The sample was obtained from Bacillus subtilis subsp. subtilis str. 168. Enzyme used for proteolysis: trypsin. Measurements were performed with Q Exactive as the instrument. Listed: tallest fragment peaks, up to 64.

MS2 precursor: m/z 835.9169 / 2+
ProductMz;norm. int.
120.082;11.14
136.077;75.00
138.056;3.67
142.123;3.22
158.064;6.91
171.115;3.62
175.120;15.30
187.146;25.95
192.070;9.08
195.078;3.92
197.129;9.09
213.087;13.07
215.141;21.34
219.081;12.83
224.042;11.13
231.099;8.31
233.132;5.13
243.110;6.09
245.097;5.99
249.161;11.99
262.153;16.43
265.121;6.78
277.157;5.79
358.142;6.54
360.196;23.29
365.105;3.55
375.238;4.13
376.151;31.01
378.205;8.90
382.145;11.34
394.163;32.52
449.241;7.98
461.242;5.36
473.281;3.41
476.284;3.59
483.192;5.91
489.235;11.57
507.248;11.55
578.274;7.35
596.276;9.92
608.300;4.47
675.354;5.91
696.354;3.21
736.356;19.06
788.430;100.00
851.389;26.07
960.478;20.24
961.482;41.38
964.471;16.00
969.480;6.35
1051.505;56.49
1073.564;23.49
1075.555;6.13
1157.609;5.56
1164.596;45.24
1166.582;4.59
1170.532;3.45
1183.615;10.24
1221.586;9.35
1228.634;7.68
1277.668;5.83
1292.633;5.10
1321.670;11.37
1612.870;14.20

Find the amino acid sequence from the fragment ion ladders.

The precursor has m/z 835.9169 and charge 2+, which gives a neutral mass of 1669.819 Da.

Stepping through the y ions from the C-terminus, beginning from water plus a proton (19.018):
y1 175.120: +156.102 = R
y2 262.153: +87.033 = S
y? 608.300: +346.147 = a stretch that the mass alone does not identify
y? 736.356: +128.056 = Q
y? 851.389: +115.033 = D
y? 964.471: +113.082 = L/I
y? 1051.505: +87.034 = S
y? 1164.596: +113.091 = L/I
y? 1277.668: +113.072 = L/I
MH+ exceeds the last y ion by 393.16, corresponding to a stretch that the mass alone does not identify

Reading the b ions from the N-terminus, with a proton (1.007) as the start:
b2 231.099: +230.092 = possibly E + T, or M + V
b3 394.163: +163.064 = Y
b4 507.248: +113.085 = L/I

The steps fix [230.092 Da]YLLSLDQ[346.147 Da]SR, where a mass stands for residues that they leave open. Each L may be isoleucine.

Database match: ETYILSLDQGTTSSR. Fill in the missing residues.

- ET: calculated 230.090, observed 230.092
- GTTS: calculated 346.149, observed 346.147
Calculated mass 1669.816 Da; observed 1669.819 Da.

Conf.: confident
Annotation:
imm Y 136.08
y10 1051.51
y11 1164.60
b3 394.16
b3-H2O 376.15
y8 851.39
int. TYI-H2O 360.20
y7 736.36
y2 262.15
y9 964.47
y1 175.12
b2-H2O 213.09
int. YI-CO 249.16
b4-H2O 489.24
b4 507.25
int. TYI 378.21
b2 231.10
int. TY 265.12
y12 1277.67
int. YI 277.16
y6 608.30